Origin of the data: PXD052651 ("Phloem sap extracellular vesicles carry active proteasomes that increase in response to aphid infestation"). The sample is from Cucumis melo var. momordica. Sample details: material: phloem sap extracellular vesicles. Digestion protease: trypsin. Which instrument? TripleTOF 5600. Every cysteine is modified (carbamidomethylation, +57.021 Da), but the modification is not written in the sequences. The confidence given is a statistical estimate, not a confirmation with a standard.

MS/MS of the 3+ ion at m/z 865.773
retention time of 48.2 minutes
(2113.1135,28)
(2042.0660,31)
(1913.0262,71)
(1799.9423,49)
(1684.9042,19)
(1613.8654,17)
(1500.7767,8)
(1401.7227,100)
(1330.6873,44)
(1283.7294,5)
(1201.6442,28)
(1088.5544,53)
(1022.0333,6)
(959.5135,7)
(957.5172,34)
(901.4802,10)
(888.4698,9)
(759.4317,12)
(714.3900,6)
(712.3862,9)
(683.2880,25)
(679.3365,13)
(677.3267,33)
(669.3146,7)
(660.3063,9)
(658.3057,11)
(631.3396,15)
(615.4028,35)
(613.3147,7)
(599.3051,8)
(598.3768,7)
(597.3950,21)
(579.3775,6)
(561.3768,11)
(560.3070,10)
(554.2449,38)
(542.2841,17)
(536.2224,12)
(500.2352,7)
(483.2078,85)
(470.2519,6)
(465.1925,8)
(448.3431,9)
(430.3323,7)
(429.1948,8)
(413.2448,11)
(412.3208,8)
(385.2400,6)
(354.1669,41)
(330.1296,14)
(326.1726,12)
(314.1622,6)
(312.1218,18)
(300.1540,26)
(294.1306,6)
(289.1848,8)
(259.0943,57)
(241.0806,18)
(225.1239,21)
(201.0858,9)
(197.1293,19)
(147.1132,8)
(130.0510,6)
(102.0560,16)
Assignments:
147.1132,y1 +K
289.1848,y3 +AA
560.3070,y6 +AAE
631.3396,y7 +A
759.4317,y8 +K
888.4698,y9 +E
959.5135,y10 +A
1088.5544,y11 +E
1201.6442,y12 +I
1330.6873,y13 +E
1401.7227,y14 +A
1500.7767,y15 +V
1613.8654,y16 +L
1684.9042,y17 +A
1799.9423,y18 +D
1913.0262,y19 +I
2042.0660,y20 +E
2113.1135,y21 +A
225.1239,b2 +[Gln->pyro-Glu]-QL
354.1669,b3 +E
483.2078,b4 +E
554.2449,b5 +A
683.2880,b6 +E
542.2841,y6-18
465.1925,b4-18
197.1293,a2
326.1726,a3
201.0858,int EA
241.0806,int EE-18
259.0943,int EE
300.1540,int IDA
330.1296,int EEA
429.1948,int AEID
102.0560,Imm-E
Peptide candidates:
1. [Gln->pyro-Glu]-QLEEAEIDALVAEIEAEKAAAEAAK, 99%
Monoisotopic mass: 2594.2963 Da
Share of listed intensity explained: 73%
From protein: Proteasome subunit alpha type (E5676_scaffold255G001160, A0A5A7SKK4)
Location: 218-242
Residues whose order the peaks leave open: Q1-L2, A20-E22